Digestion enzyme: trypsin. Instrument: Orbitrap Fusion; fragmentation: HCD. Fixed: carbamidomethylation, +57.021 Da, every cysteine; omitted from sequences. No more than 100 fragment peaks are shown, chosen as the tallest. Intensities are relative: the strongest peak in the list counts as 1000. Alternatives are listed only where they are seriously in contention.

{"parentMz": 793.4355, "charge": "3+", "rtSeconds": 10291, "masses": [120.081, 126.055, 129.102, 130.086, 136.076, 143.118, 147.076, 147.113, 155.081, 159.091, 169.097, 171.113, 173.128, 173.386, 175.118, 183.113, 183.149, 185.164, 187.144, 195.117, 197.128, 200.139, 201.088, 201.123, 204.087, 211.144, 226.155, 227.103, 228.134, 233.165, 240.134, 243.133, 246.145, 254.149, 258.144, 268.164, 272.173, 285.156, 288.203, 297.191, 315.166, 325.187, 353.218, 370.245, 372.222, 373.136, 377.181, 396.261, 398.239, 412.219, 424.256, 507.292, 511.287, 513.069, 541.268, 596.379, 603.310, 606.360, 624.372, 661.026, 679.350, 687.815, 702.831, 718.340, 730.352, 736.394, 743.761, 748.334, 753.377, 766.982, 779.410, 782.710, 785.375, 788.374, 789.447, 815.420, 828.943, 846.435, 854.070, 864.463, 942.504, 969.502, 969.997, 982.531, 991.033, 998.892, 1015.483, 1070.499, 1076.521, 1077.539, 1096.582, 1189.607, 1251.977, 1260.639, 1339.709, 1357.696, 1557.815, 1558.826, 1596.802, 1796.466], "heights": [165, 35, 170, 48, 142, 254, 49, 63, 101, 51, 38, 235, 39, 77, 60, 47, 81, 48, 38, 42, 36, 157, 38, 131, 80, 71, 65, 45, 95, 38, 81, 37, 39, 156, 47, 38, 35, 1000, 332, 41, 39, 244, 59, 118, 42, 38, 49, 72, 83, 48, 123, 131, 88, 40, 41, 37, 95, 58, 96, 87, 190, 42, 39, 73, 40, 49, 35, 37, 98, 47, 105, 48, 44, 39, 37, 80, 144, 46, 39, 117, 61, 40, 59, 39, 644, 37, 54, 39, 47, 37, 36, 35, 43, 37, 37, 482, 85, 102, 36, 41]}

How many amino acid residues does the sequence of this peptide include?
Number of residues: 23.

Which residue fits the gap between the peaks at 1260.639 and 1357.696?
The residue matching the gap of 97.057 is proline (P), residue mass 97.053.

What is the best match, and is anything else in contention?
GINLPGVAVSLPALTEKDEADLR
Estimated confidence: very strong, 99%

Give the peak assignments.
143.12: a2, 155.08: internal-PG, 169.10: internal-PA, 171.11: b2, 173.13: internal-SL-CO, 175.12: y1, 183.11: internal-SL-H2O, 183.15: internal-LP-CO, 200.14: internal-IN-CO, 201.09: internal-EA, 201.12: internal-SL, 211.14: internal-LP, 228.13: internal-IN, 240.13: internal-EK-H2O, 254.15: internal-PGV, 258.14: internal-EK, 268.16: internal-LPG, 285.16: b3, 288.20: y2, 325.19: internal-NLP, 370.25: a4, 398.24: b4, 424.26: internal-PGVAV, 511.29: internal-PGVAVS, 603.31: y5, 679.35: y12++, 718.34: y6, 779.41: y14++, 828.94: y15++, 846.44: y7, 864.46: y16++, 942.50: y18++, 991.03: y19++, 1076.52: y9, 1189.61: y10, 1260.64: y11, 1357.70: y12, 1557.82: y14, 1558.83: y14 M+1

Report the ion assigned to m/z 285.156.
The identity of the m/z 285.156 peak is b3: the first 3 residues (GIN), charge 1+.

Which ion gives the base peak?
The signal at m/z 285.156 is annotated b3: the first 3 residues (GIN), charge 1+.

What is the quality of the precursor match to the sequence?
theoretical_mz=793.4357; error=-0.3 ppm.

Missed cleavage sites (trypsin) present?
1: after K17.